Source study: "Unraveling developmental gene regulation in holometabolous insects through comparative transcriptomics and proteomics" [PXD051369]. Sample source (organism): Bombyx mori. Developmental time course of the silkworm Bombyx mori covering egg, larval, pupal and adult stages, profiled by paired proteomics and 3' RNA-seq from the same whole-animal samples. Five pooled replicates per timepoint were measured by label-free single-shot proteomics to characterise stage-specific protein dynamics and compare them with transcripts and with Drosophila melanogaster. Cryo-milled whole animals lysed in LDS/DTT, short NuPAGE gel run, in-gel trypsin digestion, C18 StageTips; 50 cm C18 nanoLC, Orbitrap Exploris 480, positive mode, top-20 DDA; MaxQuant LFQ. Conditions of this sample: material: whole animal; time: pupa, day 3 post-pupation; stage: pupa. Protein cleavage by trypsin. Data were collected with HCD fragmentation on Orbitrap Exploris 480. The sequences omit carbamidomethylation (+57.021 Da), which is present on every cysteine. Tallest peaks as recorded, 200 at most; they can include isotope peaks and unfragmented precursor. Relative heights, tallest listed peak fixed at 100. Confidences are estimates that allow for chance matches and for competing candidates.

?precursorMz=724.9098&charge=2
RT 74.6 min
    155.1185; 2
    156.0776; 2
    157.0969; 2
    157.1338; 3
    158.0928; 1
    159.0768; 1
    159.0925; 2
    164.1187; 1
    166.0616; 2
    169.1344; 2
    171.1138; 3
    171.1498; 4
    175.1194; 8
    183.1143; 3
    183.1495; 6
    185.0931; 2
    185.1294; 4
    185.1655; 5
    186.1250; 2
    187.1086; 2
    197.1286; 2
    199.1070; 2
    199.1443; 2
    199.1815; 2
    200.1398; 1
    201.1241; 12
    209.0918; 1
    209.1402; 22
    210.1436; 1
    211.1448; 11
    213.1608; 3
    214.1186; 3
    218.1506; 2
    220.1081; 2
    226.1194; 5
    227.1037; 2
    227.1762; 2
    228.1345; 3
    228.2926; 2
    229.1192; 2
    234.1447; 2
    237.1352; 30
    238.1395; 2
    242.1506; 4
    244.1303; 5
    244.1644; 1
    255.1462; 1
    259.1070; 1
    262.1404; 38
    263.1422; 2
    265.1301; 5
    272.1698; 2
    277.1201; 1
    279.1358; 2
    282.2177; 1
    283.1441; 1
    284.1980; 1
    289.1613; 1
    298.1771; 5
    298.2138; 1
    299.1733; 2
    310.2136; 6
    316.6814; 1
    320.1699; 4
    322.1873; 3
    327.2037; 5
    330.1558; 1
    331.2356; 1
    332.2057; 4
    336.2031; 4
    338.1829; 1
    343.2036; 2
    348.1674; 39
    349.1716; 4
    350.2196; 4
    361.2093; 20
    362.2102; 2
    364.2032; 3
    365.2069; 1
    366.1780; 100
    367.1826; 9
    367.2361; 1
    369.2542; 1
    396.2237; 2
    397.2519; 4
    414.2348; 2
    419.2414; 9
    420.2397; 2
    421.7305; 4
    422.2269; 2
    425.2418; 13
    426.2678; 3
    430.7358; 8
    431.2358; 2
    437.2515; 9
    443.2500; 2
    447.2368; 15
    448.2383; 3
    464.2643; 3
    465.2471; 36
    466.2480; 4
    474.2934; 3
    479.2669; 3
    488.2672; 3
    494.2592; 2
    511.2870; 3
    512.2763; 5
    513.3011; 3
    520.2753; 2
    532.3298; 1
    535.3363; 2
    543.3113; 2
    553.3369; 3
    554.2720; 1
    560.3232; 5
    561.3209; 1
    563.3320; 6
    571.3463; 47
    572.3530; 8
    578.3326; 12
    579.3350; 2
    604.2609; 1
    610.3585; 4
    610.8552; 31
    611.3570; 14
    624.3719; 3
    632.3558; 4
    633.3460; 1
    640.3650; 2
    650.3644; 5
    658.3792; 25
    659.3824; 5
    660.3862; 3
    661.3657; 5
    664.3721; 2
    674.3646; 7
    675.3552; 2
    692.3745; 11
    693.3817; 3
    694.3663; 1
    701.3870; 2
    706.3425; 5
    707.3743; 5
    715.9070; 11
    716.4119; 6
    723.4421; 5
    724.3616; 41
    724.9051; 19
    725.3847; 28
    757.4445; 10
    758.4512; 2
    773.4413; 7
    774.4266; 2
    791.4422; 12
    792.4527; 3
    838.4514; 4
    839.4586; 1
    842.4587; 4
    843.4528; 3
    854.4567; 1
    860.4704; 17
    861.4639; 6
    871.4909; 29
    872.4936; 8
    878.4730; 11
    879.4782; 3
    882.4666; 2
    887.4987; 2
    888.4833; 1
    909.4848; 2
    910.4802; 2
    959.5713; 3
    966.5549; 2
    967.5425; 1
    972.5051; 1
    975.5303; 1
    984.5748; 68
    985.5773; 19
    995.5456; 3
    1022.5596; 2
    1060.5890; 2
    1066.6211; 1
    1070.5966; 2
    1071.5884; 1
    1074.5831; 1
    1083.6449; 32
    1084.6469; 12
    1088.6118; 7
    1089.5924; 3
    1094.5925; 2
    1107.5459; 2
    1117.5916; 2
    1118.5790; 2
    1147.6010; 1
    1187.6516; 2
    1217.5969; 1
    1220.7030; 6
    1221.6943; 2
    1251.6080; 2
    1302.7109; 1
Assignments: 262.14 -> y2, 361.21 -> y3, 474.29 -> y4, 571.35 -> y5, 658.38 -> y6, 757.44 -> y7, 871.49 -> y8, 984.57 -> y9, 1083.64 -> y10, 1220.70 -> y11, 610.86 -> y11²⁺, 229.12 -> b2, 366.18 -> b3, 465.25 -> b4, 578.33 -> b5, 692.37 -> b6, 791.44 -> b7, 396.22 -> b7²⁺, 878.47 -> b8, 975.53 -> b9, 488.27 -> b9²⁺, 1088.61 -> b10, 1302.71 -> b12, 244.13 -> y2-H2O, 553.34 -> y5-H2O, 640.37 -> y6-H2O, 854.46 -> y8-NH3, 967.54 -> y9-NH3, 1066.62 -> y10-NH3, 348.17 -> b3-H2O, 447.24 -> b4-H2O, 560.32 -> b5-H2O, 674.36 -> b6-H2O, 860.47 -> b8-H2O, 430.74 -> b8-H2O²⁺, 479.27 -> b9-H2O²⁺, 1070.60 -> b10-H2O, 201.12 -> a2, 338.18 -> a3, 437.25 -> a4, 715.91 -> parent-H2O²⁺, 157.10 -> internal SP-CO, 183.15 -> internal PL-CO, 185.09 -> internal SP, 185.17 -> internal VI-CO, 186.13 -> internal NV-CO, 187.11 -> internal VS, 200.14 -> internal IN-CO, 209.14 -> internal VH-CO, 211.14 -> internal PL, 213.16 -> internal VI, 214.12 -> internal NV, 228.13 -> internal IN, 237.14 -> internal VH, 298.18 -> internal SPL, 310.21 -> internal PLV, 327.20 -> internal VIN, 336.20 -> internal VHV, 350.22 -> internal HVI, 414.23 -> internal INVS, 425.24 -> internal PLVD, 464.26 -> internal HVIN, 210.14 -> internal VH-CO 13C, 238.14 -> internal VH 13C, 263.14 -> y2 13C, 349.17 -> b3-H2O 13C, 362.21 -> y3 13C, 367.18 -> b3 13C, 431.24 -> b8-H2O²⁺ 13C, 448.24 -> b4-H2O 13C, 466.25 -> b4 13C, 572.35 -> y5 13C, 579.34 -> b5 13C, 611.36 -> y11²⁺ 13C, 659.38 -> y6 13C, 660.39 -> y6 13C2, 693.38 -> b6 13C, 716.41 -> parent-H2O²⁺ 13C, 758.45 -> y7 13C, 792.45 -> b7 13C, 872.49 -> y8 13C, 879.48 -> b8 13C, 985.58 -> y9 13C, 1084.65 -> y10 13C
Candidates, best first:
1. EVHVINVSPLVDK | high, 99%
Chemical formula: C65H109N17O20 | Monoisotopic mass: 1447.8035 Da | Bond coverage: 11 of 12 | From protein: CRAL-TRIO domain-containing protein (A0A8R2AJ51) | Protein positions: 194-206 | Order not shown by the fragments: E1-V2
Apparently also in the isolation window: ALLQLAHSAPDLAK/2 at m/z 724.42, with 185.13 -> b2, 218.15 -> y2, 298.21 -> b3, 331.24 -> y3, 543.31 -> y5, 701.39 -> y7, 909.48 -> y9, 1022.56 -> y10